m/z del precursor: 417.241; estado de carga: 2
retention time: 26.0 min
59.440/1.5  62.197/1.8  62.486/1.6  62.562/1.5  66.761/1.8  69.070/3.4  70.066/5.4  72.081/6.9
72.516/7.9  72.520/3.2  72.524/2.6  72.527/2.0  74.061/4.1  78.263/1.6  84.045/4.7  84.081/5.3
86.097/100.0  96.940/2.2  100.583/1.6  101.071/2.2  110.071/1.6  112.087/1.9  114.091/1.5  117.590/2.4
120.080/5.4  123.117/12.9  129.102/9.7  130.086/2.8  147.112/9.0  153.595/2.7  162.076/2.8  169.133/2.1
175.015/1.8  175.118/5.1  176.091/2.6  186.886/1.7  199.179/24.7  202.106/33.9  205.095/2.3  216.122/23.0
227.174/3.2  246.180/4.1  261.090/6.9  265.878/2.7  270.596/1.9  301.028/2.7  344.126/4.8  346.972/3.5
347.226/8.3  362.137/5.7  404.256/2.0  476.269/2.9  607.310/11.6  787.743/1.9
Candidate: IIMETVK, high
Bond coverage: 5 of 6
Source protein: Thiazole synthase (thiG, A0A0K2GH65)
Location: 174-180
Ion assignments: 72.08 [imm. V], 74.06 [imm. T], 84.05 [imm. E-H2O], 84.08 [imm. K-NH3], 86.10 [imm. L/I], 129.10 [y_1-H2O], 130.09 [y_1-NH3], 147.11 [y_1], 199.18 [a_2], 227.17 [b_2], 246.18 [y_2], 261.09 [ME internal], 344.13 [MET-H2O internal], 347.23 [y_3], 362.14 [MET internal], 476.27 [y_4], 607.31 [y_5]

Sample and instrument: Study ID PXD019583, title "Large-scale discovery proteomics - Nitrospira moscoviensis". The biological material was derived from Nitrospira moscoviensis. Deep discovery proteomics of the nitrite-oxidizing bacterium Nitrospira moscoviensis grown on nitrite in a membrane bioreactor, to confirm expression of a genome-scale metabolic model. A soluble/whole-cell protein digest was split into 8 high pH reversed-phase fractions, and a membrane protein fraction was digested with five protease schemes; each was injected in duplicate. Experimental condition: run type: fraction series; strain: M-1; genome: NZ_CP011801.1; material: cells; medium: NOB mineral salts medium with nitrite; setting: membrane bioreactor, steady state; extract: soluble protein fraction, high pH reversed-phase fractionated; fraction: high pH fraction 5. Digestion was done with trypsin. The instrument in this experiment was Q Exactive.